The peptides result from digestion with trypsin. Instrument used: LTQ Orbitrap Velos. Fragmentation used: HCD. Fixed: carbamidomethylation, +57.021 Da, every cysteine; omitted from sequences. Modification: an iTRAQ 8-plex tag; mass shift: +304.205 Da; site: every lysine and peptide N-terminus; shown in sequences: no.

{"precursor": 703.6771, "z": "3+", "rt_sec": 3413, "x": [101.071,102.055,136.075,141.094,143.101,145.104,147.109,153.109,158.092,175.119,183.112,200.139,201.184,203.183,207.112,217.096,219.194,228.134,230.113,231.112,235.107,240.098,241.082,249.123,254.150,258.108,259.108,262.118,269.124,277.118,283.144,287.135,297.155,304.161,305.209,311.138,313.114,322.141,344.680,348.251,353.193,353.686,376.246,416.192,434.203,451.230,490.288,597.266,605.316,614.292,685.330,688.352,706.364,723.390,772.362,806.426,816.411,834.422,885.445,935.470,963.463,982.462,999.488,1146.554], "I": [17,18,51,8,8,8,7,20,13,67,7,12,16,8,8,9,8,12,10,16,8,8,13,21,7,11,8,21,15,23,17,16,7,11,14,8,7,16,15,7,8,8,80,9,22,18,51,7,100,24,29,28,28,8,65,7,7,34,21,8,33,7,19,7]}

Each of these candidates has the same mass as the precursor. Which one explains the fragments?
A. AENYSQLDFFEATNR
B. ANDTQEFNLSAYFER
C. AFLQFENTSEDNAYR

B. b and y ions with a match: 3 for A, 15 for B and 2 for C.

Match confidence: 99%
Peaks accounted for: b3 (605.316) | b1 (376.246) | y1 (175.119) | y6 (772.362) | b2 (490.288) | immonium Y (136.075) | b5 (834.422) | b6 (963.463) | y5 (685.330) | b4-18 (688.352) | b4 (706.364) | y4 (614.292) | internal-EF (277.118) | y3-17 (434.203) | y7 (885.445) | internal-EF-28 (249.123) | internal-FN (262.118) | y8 (999.488) | y3 (451.230) | immonium E (102.055) | immonium Q (101.071) | internal-YF-28 (283.144) | y2-17 (287.135) | internal-SAY (322.141) | tag ion (305.209) | y1-17 (158.092) | internal-NL-28 (200.139) | internal-NL (228.134) | y2 (304.161) | internal-QE (258.108) | internal-TQ (230.113) | internal-AY (235.107) | internal-EF-18 (259.108) | internal-AY-28 (207.112) | internal-YF (311.138) | a6 (935.470) | internal-QE-18 (240.098) | b5-18 (816.411) | y4-17 (597.266) | a5 (806.426) | a1 (348.251) | y8-17 (982.462) | y9 (1146.554)